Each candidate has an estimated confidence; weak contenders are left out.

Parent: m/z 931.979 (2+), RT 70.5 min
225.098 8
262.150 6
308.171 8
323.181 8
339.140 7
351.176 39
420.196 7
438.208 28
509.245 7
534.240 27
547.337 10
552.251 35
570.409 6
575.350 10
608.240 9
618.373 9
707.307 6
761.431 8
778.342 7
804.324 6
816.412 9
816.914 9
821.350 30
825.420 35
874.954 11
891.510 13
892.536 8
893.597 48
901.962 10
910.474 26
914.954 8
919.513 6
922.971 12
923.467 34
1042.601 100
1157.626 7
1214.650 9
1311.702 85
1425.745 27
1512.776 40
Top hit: [Carbamyl]-AVHSNPGDPALWSLLSR - 99%
Formula: C82H127N25O25
Explained intensity: 77%
Bonds covered: 11 of 16
Protein's organism: Homo sapiens
Neutral mass: 1861.943 Da
Interpreted peaks:
- HS internal, 225.098
- y2, 262.150
- a3, 323.181
- HSN internal, 339.140
- b3, 351.176
- b4-H2O, 420.196
- b4, 438.208
- b5-H2O, 534.240
- b5, 552.251
- y5, 575.350
- y6, 761.431
- b8-NH3, 804.324
- y15-H2O++, 816.412
- y15-NH3++, 816.914
- b8, 821.350
- y15++, 825.420
- y16++, 874.954
- prec-H2O++, 922.971
- prec-NH3++, 923.467
- y9, 1042.601
- y10, 1157.626
- y11, 1214.650
- y12, 1311.702
- y13, 1425.745
- y14, 1512.776

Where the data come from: The biological material was derived from Homo sapiens. Experimental condition: strain: BT-474; material: cultured breast cancer cells; extract: full proteome, hydrophilic strong anion exchange fractionation; fraction: 6. Protein digestion was performed with trypsin. Fragmentation = HCD.